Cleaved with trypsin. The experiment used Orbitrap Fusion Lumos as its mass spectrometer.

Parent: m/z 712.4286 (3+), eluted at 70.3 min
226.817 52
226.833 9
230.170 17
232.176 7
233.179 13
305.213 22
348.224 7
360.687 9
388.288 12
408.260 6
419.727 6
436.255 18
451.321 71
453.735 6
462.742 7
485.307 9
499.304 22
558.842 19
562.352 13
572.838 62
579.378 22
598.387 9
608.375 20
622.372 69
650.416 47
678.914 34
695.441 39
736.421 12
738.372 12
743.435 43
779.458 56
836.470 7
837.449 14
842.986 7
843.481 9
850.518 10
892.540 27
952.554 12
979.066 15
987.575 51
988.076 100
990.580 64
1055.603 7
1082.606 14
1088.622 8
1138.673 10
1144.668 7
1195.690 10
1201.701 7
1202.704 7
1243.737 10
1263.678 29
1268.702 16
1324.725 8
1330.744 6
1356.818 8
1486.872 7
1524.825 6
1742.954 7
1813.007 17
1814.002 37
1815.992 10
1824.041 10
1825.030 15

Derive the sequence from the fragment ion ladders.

With m/z 712.4286 and charge 3+, the precursor has a neutral mass of 2134.264 Da.

y series, reading in from the C-terminus, initial value water plus a proton (19.018):
y1 451.321: +432.303 = K(+304.21)
y2 579.378: +128.057 = Q
y3 650.416: +71.038 = A
y4 779.458: +129.042 = E
y5 892.540: +113.082 = L/I
y7 1138.673: +246.133 = possibly F + V
Remainder from the last y ion to MH+: 996.60 = an unread stretch

Reading the b ions from the N-terminus, with a proton (1.007) as the start:
b1 436.255: +435.248 = M with the terminal +304.21
b 1144.668: +708.413 = an unread stretch
b 1243.737: +99.069 = V
b 1356.818: +113.081 = L/I

From b 436.255, y 1138.673 and the neutral mass: 561.35 = possibly E + K(+304.21)
From b 1144.668, y 1138.673 and the neutral mass: 147.06 = F

So far the sequence reads [+304.2071]-M{561.35}FVLEAQK[+304.2071], with masses in place of the unread parts. Leu and Ile weigh the same, so both are written L.

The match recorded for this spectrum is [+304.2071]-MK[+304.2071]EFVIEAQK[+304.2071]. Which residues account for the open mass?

561.35 = K[+304.2071]E (calculated 561.345)
The peptide's calculated mass is 2134.264 Da.

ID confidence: 0.99
Identified fragments:
305.21 intact tag
408.26 a1+
436.26 b1+
451.32 y1+
499.30 b3++
562.35 y2-NH3+
572.84 b4++
579.38 y2+
622.37 b5++
650.42 y3+
678.91 b6++
743.44 b7++
779.46 y4+
842.99 b9++
843.48 b9++ 13C
850.52 y9++
892.54 y5+
1138.67 y7+
1144.67 b4+
1243.74 b5+
1356.82 b6+